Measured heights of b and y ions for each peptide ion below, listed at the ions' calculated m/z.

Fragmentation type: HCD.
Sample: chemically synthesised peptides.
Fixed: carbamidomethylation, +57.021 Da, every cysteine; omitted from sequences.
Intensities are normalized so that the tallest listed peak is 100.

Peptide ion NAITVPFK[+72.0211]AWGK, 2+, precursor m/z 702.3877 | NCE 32
147.113, 9 y1
186.087, 67 b2
204.134, 12 y2
299.171, 46 b3
390.214, 16 y3
400.219, 13 b4
453.248, 15 y7++
461.251, 12 y4
499.287, 3 b5
502.782, 4 y8++
596.340, 1 b6
600.824, 1 b10++
609.848, 2 y10++
629.335, 3 b11++
661.367, 17 y5
743.409, 1 b7
808.435, 8 y6
905.488, 100 y7
1004.556, 20 y8
1105.604, 29 y9
1218.688, 5 y10

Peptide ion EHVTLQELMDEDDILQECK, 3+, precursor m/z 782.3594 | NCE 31
147.113, 50 y1
267.109, 11 b2
307.143, 28 y2
339.168, 6 y5++
354.687, 13 b6++
366.177, 24 b3
419.209, 15 b7++
436.186, 37 y3
453.223, 15 y7++
467.225, 20 b4
475.751, 2 b8++
541.271, 9 b9++
564.245, 35 y4
575.258, 9 y9++
580.309, 17 b5
598.784, 11 b10++
677.329, 64 y5
708.367, 28 b6
790.413, 23 y6
837.410, 100 b7
891.417, 4 b15++
905.440, 13 y7
950.494, 28 b8
1020.467, 18 y8
1039.985, 4 y17++
1081.535, 12 b9
1149.509, 12 y9
1264.536, 19 y10
1395.577, 22 y11
1555.658, 10 b13
1637.703, 1 y13
1668.742, 2 b14

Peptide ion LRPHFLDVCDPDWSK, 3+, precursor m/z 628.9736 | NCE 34
147.113, 20 y1
234.145, 23 y2
252.656, 24 b4++
268.129, 2 y4++
270.192, 23 b2
316.656, 4 y5++
326.190, 39 b5++
382.732, 11 b6++
420.224, 35 y3
440.245, 90 b7++
489.780, 7 b8++
504.304, 100 b4
535.251, 9 y4
627.308, 8 b10++
632.304, 99 y5
651.373, 24 b5
733.348, 2 b12++
747.331, 11 y6
764.457, 9 b6
879.484, 48 b7
907.361, 25 y7
978.552, 12 b8
1006.430, 10 y8
1121.457, 14 y9
1138.583, 2 b9
1234.541, 4 y10
1253.609, 8 b10
1465.689, 3 b12

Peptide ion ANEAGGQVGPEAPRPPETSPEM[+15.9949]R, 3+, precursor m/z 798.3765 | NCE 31
175.119, 53 y1
186.087, 59 b2
315.130, 40 b3
318.145, 2 y5++
386.167, 8 b4
443.188, 11 b5
500.210, 3 b6
548.250, 1 y4
608.293, 6 y10++
628.269, 3 b7
656.819, 22 y11++
692.338, 17 y12++
716.352, 13 b15++
727.337, 9 b8
784.358, 1 b9
805.386, 27 y14++
833.896, 100 y15++
881.411, 4 b10
883.431, 47 y16++
947.460, 8 y17++
975.971, 20 y18++
1004.481, 40 y19++
1040.000, 37 y20++
1059.478, 6 y9
1104.521, 16 y21++
1178.544, 1 b13